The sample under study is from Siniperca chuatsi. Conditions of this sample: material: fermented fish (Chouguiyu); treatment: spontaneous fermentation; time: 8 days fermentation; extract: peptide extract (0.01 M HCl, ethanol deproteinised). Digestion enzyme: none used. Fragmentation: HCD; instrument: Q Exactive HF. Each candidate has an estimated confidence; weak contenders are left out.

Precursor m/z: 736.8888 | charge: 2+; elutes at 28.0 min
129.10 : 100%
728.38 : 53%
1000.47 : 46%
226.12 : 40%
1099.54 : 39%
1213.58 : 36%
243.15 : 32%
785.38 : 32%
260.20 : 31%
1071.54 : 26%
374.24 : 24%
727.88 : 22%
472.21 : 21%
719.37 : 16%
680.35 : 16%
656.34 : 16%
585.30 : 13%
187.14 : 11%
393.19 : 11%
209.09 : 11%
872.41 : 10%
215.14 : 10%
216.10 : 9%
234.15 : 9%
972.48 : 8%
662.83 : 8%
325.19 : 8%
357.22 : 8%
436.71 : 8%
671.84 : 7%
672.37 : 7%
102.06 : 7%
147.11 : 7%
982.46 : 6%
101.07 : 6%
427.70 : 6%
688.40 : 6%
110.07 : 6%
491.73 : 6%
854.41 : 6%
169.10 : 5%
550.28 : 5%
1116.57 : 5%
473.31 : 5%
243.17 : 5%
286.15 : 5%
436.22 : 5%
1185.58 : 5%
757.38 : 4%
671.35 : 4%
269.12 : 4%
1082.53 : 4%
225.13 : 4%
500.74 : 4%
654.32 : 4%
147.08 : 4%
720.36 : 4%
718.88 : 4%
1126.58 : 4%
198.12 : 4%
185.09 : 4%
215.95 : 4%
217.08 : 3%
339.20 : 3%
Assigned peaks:
m/z 101.07: immonium Q
m/z 102.06: a1+
m/z 216.10: int. SQ
m/z 217.08: int. ES
m/z 243.15: int. NK
m/z 243.17: y2-NH3+
m/z 260.20: y2+
m/z 269.12: b2-NH3+
m/z 286.15: b2+
m/z 357.22: y3-NH3+
m/z 374.24: y3+
m/z 393.19: b7++
m/z 427.70: b8-H2O++
m/z 436.71: b8++
m/z 472.21: b4+
m/z 473.31: y4+
m/z 491.73: b9-H2O++
m/z 500.74: b9++
m/z 550.28: b10++
m/z 585.30: b5+
m/z 656.34: b6+
m/z 662.83: b12-NH3++
m/z 672.37: y12++
m/z 688.40: y6+
m/z 727.88: p-H2O++
m/z 728.38: p-NH3++
m/z 757.38: a7+
m/z 785.38: b7+
m/z 854.41: b8-H2O+
m/z 872.41: b8+
m/z 972.48: a9+
m/z 982.46: b9-H2O+
m/z 1000.47: b9+
m/z 1071.54: a10+
m/z 1099.54: b10+
m/z 1185.58: a11+
m/z 1213.58: b11+
Hits:
* ERADIAESQVNKL (0.99)
Modified residues: none | Chemical formula: C61H105N19O23 | Calculated monoisotopic mass: 1471.7631 Da | Intensity explained: 64% | Measured neutral mass: 1471.763 Da